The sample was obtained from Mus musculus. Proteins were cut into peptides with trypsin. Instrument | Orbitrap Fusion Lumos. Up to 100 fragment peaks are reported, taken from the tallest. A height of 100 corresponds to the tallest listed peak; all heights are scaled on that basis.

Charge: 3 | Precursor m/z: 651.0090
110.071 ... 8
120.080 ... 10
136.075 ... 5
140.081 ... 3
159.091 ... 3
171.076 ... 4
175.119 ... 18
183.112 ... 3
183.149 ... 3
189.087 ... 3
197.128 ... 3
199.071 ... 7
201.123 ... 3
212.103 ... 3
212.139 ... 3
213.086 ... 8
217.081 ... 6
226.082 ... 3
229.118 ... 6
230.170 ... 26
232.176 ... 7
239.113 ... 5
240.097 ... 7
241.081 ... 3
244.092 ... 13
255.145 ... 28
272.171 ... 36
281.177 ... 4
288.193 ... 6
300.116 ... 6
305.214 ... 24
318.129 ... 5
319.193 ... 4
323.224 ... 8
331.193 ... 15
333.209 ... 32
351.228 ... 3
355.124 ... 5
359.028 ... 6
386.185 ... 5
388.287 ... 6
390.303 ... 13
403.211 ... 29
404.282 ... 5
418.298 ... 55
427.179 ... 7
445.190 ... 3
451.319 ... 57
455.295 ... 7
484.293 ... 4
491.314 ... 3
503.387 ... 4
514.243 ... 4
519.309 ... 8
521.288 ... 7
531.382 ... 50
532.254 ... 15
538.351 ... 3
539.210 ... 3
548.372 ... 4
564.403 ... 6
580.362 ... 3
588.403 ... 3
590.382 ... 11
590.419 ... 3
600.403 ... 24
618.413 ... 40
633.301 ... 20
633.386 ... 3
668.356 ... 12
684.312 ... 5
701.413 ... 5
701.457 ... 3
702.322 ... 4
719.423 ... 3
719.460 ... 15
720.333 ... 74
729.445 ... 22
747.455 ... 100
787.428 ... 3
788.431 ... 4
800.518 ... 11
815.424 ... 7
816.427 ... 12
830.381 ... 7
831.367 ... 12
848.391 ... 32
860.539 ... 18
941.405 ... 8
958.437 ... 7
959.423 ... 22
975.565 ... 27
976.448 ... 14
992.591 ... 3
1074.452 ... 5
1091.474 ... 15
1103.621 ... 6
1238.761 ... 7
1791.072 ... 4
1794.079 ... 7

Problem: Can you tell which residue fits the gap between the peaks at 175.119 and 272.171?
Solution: The observed gap, 97.052, agrees with the residue mass of proline (P), 97.053.

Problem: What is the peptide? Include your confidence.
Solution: {"[TMTpro]-LLSELDQQSTEMPR": "firm, 99%"}

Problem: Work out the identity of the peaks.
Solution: 171.076 -> int(ST-H2O) | 175.119 -> y1 | 183.112 -> int(LS-H2O) | 189.087 -> int(ST) | 199.071 -> int(SE-H2O) | 201.123 -> int(LS) | 217.081 -> int(SE) | 229.118 -> int(LD) | 244.092 -> int(DQ) | 255.145 -> y2-NH3 | 272.171 -> y2 | 300.116 -> int(STE-H2O) | 305.214 -> cleaved tag | 318.129 -> int(STE) | 386.185 -> y3-NH3 | 390.303 -> a1 | 403.211 -> y3 | 418.298 -> b1 | 445.190 -> int(SELD) | 503.387 -> a2 | 514.243 -> y4-H2O | 531.382 -> b2 | 532.254 -> y4 | 590.419 -> a3 | 600.403 -> b3-H2O | 618.413 -> b3 | 633.301 -> y5 | 702.322 -> y6-H2O | 719.460 -> a4 | 720.333 -> y6 | 729.445 -> b4-H2O | 747.455 -> b4 | 830.381 -> y7-H2O | 831.367 -> y7-NH3 | 848.391 -> y7 | 860.539 -> b5 | 958.437 -> y8-H2O | 959.423 -> y8-NH3 | 975.565 -> b6 | 976.448 -> y8 | 1074.452 -> y9-NH3 | 1091.474 -> y9 | 1103.621 -> b7

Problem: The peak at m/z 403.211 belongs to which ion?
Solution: The peak at m/z 403.211 is assigned to y3, which represents the last 3 residues (MPR), charge 1+.

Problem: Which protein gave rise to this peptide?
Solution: Double-stranded RNA-binding protein Staufen homolog 1 (Stau1, Q9Z108), residues 462 to 475.